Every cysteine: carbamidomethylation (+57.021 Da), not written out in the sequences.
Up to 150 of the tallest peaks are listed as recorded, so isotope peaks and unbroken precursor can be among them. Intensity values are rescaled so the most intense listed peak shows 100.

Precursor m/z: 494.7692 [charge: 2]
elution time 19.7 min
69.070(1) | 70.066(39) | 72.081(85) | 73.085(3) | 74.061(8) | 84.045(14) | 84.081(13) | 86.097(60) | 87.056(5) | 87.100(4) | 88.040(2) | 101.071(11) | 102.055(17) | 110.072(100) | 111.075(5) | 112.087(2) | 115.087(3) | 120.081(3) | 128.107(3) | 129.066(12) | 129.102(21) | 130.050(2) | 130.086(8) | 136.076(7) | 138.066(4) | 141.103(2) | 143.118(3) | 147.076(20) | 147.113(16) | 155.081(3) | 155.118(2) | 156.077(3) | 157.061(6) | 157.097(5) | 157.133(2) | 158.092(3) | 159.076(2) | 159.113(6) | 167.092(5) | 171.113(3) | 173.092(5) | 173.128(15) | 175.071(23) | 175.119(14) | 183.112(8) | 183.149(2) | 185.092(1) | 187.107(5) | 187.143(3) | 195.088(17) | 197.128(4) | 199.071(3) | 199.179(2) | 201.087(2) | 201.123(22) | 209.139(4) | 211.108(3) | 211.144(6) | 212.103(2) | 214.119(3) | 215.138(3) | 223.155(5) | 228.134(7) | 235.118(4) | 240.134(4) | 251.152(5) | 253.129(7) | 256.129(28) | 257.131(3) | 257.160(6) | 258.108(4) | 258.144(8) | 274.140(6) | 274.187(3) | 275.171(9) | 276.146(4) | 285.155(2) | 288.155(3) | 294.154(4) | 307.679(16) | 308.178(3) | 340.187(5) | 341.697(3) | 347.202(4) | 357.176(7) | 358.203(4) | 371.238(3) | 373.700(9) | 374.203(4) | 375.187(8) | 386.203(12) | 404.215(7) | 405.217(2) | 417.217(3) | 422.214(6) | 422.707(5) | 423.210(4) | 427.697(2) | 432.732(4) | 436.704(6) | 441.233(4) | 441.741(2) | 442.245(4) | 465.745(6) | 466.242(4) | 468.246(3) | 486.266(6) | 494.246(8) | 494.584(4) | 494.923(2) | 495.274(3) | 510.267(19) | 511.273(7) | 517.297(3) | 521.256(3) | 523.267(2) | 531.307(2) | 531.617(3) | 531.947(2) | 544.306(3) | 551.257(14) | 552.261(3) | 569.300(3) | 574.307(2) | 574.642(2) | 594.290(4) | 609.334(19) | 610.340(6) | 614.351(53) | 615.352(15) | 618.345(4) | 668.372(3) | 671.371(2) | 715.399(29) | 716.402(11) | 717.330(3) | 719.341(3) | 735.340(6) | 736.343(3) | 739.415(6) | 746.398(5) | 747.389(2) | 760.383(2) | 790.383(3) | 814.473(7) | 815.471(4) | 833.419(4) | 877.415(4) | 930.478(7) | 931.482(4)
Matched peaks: 147.11 y1 +K, 275.17 y2 +Q, 404.22 y3 +E, 517.30 y4 +I, 614.35 y5 +P, 307.68 y5++, 715.40 y6 +T, 358.20 y6++, 814.47 y7 +V, 175.07 b2 +SS, 274.14 b3 +V, 375.19 b4 +T, 129.10 y1-H2O, 130.09 y1-NH3, 257.16 y2-H2O, 258.14 y2-NH3, 386.20 y3-H2O, 442.25 y8-H2O++, 157.06 b2-H2O, 256.13 b3-H2O, 357.18 b4-H2O, 147.08 a2, 159.11 internal SV-CO, 173.13 internal VT-CO, 183.11 internal VT-H2O, 183.15 internal PI-CO, 187.11 internal SV, 201.12 internal VT, 211.14 internal PI, 258.11 internal EQ, 288.16 internal SVT, 340.19 internal PIE, 441.23 internal TPIE, 468.25 internal PIEQ, 70.07 imm(P), 72.08 imm(V), 74.06 imm(T), 84.05 imm(E-H2O), 84.08 imm(K-NH3), 86.10 imm(L/I), 101.07 imm(Q), 102.06 imm(E), 73.09 imm(V) isotope, 87.10 imm(L/I) isotope, 257.13 b3-H2O isotope, 308.18 y5++ isotope, 405.22 y3 isotope, 615.35 y5 isotope, 716.40 y6 isotope, 815.47 y7 isotope
Possible peptides:
1. SSVTPIEQK: 99%
Modifications: none | Backbone bonds with an ion: 7 of 8 | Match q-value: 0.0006 | Species: Giardia intestinalis | Termini: one end was not made by the enzyme

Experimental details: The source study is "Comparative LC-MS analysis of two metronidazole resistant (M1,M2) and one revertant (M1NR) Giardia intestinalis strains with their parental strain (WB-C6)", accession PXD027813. Species: Giardia lamblia ATCC 50803. Recorded for this sample: material: trophozoite cells; medium: TYI-S-33; strain: WB-C6; genotype: parental, metronidazole sensitive. Protein digestion was performed with trypsin. Precursors were fragmented using HCD; instrument: Q Exactive Plus.